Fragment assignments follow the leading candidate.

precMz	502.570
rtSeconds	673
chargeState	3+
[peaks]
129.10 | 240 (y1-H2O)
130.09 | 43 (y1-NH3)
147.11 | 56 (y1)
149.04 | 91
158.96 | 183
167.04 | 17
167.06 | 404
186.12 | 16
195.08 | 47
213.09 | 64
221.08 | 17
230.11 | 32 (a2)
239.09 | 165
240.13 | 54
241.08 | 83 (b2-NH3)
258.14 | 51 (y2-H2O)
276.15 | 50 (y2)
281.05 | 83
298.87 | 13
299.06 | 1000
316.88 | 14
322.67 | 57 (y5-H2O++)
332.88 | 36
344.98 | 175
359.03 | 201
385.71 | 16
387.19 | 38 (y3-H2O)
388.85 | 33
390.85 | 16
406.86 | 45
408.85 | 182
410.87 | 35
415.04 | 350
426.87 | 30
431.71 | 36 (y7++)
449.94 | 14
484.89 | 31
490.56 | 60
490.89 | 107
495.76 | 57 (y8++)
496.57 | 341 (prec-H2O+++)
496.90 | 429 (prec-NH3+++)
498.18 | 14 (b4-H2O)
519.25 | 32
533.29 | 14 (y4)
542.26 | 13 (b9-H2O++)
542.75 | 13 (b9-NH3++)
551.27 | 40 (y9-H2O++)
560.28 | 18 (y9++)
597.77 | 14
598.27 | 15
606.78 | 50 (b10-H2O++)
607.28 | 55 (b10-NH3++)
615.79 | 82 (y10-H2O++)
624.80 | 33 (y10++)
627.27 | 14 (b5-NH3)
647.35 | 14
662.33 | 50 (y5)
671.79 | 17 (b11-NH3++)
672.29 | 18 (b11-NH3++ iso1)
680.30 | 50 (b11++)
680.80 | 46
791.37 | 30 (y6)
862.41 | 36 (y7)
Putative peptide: QEEEKAEEKEEK (confidence 0.99)
Elemental formula: C61H100N16O28
Explained intensity: 36%
Precursor neutral mass: 1504.688 Da
Order taken from the database: Q1-E2, K9-E10

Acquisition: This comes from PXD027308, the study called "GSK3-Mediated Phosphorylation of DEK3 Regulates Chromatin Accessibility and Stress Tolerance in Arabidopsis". The sample comes from Arabidopsis thaliana. Conditions of this sample: material: seedling nuclei; time: 10 days old; genotype: DEK3 T313D-GFP (phospho-mimic); treatment: GFP immunoprecipitation; extract: anti-GFP pull-down of cross-linked nuclear extract. Proteins were cut into peptides with trypsin. The instrument in this experiment was Q Exactive; ions were fragmented by HCD.